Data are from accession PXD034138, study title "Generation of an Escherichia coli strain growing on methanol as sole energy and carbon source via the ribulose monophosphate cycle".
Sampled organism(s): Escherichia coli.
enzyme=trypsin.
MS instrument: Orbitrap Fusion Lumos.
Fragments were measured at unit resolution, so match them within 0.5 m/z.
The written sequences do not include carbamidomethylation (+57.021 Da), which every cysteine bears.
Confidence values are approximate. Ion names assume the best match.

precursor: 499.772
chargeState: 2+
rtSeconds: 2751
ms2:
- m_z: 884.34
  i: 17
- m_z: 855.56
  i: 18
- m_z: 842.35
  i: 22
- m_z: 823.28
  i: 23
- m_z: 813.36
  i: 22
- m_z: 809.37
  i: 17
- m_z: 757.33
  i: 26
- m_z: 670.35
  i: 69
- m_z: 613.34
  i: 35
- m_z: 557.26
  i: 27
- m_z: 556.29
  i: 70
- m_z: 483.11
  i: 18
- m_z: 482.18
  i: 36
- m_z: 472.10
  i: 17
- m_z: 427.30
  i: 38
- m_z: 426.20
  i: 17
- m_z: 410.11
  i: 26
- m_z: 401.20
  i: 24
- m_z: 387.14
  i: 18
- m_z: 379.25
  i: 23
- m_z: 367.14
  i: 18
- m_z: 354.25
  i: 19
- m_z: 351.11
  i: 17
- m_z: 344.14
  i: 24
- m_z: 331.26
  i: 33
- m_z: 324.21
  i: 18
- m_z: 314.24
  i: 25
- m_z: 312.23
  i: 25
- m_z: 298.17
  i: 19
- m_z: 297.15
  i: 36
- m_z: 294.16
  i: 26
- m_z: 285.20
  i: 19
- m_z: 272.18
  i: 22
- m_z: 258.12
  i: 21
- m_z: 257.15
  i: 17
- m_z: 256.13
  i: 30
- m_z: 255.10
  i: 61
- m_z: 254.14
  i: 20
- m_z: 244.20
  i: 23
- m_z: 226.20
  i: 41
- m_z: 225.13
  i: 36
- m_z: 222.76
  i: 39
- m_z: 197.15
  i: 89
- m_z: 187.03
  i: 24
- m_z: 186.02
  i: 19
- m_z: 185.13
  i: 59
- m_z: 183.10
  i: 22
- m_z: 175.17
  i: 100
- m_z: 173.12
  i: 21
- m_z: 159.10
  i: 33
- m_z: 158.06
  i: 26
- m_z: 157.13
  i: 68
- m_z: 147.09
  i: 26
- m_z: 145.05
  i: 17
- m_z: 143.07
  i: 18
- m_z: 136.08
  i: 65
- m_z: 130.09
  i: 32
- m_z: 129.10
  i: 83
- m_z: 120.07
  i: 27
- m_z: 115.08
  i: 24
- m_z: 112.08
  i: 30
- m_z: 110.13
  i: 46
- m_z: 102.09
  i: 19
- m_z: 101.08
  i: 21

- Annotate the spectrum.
  175.17 y1+, 331.26 y2+, 112.08 b1+, 225.13 b2+, 312.23 b3+, 426.20 b5+, 157.13 y1-H2O+, 314.24 y2-NH3+, 294.16 b3-H2O+, 351.11 b4-H2O+, 197.15 a2+

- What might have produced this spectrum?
  (pyro)-QLSGGELRR
Assignment confidence: 0.99